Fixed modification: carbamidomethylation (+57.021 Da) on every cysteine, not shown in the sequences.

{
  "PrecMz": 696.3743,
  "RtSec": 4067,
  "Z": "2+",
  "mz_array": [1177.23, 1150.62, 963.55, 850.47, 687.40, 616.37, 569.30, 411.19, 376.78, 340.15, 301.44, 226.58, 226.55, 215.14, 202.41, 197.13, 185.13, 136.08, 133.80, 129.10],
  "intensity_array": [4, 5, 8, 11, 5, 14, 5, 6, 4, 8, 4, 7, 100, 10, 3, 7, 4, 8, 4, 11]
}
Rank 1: ELDALYAPTSAKL - highly likely
Molecular formula: C63H102N14O21
Calculated monoisotopic mass: 1390.7344 Da
Explained intensity: 31%
Cleavages seen: 4 of 12
From protein: AMP-dependent synthetase/ligase domain-containing protein (FOMPIDRAFT_1021105, S8G738)
Position in protein: 670-682
Observed mass: 1390.734 Da
Residues the ladder does not order: E1-A4, P8-L13
Assigned peaks:
m/z 616.37: y6
m/z 687.40: y7
m/z 850.47: y8
m/z 963.55: y9
m/z 340.15: b3-H2O
m/z 411.19: b4-H2O
m/z 215.14: a2
m/z 136.08: Imm-Y

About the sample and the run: Source species: Fomitopsis pinicola. The sample was digested using trypsin. The instrument in this experiment was Orbitrap Exploris 480.